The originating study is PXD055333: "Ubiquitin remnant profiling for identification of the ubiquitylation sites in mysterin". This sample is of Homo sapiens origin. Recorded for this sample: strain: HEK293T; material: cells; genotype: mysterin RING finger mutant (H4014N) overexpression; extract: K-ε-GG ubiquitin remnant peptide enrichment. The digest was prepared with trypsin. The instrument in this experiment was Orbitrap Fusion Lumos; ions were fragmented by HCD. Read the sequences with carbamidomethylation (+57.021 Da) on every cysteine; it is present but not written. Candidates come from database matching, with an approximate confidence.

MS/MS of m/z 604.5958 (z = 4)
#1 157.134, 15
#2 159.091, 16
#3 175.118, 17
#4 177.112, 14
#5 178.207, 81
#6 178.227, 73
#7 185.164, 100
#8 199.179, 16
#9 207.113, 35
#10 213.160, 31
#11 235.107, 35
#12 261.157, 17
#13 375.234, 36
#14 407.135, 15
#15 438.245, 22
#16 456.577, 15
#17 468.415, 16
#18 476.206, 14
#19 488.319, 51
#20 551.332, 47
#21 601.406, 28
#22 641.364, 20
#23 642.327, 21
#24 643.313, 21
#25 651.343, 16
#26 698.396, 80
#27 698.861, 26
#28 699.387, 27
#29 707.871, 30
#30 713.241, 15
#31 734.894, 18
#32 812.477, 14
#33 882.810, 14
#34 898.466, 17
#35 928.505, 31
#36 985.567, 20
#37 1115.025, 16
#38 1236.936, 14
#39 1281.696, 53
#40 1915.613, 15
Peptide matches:
- LVYAIFLKWPTSGQLFLGHPK | highly likely
Modified residues: none
Elemental formula: C120H179N27O26
Theoretical neutral mass: 2414.3515 Da
Bond coverage: 6 of 20
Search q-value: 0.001
From protein: Plasma alpha-L-fucosidase (FUCA2, Q9BTY2)
Location: 394-414
Taxon: Homo sapiens
Fragment ions:
| m/z | ion |
|---|---|
| 185.164 | a2 |
| 698.396 | y6 |
| 1281.696 | y12 |
| 551.332 | y5 |
| 928.505 | y16^2 |
| 213.160 | b2 |
| 438.245 | y4 |
| 159.091 | Imm-W |